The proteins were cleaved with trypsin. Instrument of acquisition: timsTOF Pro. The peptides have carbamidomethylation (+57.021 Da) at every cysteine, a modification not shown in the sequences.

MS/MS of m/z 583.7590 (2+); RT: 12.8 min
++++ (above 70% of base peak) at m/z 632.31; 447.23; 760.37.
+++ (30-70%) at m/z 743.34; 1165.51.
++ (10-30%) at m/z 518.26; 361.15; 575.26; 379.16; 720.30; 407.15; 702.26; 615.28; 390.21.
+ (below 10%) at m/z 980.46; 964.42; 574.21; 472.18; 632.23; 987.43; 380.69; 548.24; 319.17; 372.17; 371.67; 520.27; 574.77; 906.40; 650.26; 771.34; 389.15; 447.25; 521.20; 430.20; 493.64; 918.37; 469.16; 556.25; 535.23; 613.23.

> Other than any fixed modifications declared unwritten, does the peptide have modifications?
Nope.

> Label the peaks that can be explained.
319.17 y3; 372.17 y8-NH3++; 379.16 a4; 380.69 y8++; 389.15 b4-H2O; 390.21 y4; 407.15 b4; 430.20 y5-NH3; 447.23 y5; 518.26 y6; 548.24 y11++; 575.26 prec-NH3++; 615.28 y7-NH3; 632.23 b6-NH3; 632.31 y7; 720.30 b7; 743.34 y8-NH3; 760.37 y8; 906.40 y9-NH3; 918.37 b10-NH3; 980.46 y10

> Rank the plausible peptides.
1. ADGYQNAGASGR	99%

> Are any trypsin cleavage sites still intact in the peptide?
No missed cleavages.